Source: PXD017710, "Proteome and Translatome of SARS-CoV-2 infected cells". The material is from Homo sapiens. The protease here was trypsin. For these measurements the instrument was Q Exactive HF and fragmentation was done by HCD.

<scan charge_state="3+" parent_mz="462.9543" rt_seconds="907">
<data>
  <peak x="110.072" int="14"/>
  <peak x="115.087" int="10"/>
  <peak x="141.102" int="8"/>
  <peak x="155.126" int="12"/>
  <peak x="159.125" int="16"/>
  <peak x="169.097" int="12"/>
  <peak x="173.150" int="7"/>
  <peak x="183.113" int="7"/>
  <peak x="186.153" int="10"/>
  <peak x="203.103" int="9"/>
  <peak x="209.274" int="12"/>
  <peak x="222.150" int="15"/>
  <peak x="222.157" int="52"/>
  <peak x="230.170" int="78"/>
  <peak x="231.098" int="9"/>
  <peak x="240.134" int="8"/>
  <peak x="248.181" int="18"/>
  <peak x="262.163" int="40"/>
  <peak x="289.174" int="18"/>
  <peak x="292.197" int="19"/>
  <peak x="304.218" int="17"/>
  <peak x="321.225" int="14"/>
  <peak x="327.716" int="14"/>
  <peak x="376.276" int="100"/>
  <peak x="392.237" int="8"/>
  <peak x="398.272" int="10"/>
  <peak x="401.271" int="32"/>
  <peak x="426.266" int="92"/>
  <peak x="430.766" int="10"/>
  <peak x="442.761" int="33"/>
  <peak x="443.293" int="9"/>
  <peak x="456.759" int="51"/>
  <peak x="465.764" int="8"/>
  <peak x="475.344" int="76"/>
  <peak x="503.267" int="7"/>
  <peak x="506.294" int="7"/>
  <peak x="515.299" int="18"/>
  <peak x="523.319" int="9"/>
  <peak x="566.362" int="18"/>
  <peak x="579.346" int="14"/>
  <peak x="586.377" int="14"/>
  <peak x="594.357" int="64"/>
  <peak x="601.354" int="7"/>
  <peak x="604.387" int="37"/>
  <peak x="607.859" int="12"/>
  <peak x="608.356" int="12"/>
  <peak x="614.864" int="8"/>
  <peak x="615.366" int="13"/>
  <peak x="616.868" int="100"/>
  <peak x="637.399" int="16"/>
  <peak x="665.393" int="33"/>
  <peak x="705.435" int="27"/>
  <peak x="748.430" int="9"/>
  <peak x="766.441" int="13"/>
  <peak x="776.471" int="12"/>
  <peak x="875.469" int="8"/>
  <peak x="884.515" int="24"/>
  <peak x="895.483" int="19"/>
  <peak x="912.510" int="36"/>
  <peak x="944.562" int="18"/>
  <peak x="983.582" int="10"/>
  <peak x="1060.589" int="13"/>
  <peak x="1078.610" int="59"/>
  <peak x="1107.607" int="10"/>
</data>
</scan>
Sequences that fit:
1. [TMT6plex]-GRPAATEVK[TMT6plex] [almost certain, 99%]
Modifications: a TMT 6/10/11-plex tag on the N-terminus and a TMT 6/10/11-plex tag on K9
Error: +1.0 ppm
Cleavages seen: 6 of 8
Protein: PC4 and SFRS1-interacting protein (PSIP1, O75475)
Protein positions: 181-189
Organism: Homo sapiens
Order not fixed by the main ion series: G1-R2, P3-A4
Identified fragments: 141.102: PA-CO internal | 169.097: PA internal | 203.103: TE-CO internal | 222.150: b2^2 | 230.170: tag ion | 231.098: TE internal | 240.134: PAA internal | 262.163: b3-NH3^2 | 376.276: y1 | 392.237: b6^2 | 426.266: b2-NH3 | 443.293: b2 | 456.759: b7^2 | 475.344: y2 | 506.294: b8^2 | 523.319: b3-NH3 | 586.377: y3-H2O | 594.357: b4-NH3 | 604.387: y3 | 665.393: b5-NH3 | 705.435: y4 | 766.441: b6-NH3 | 776.471: y5 | 884.515: a7 | 895.483: b7-NH3 | 912.510: b7 | 944.562: y7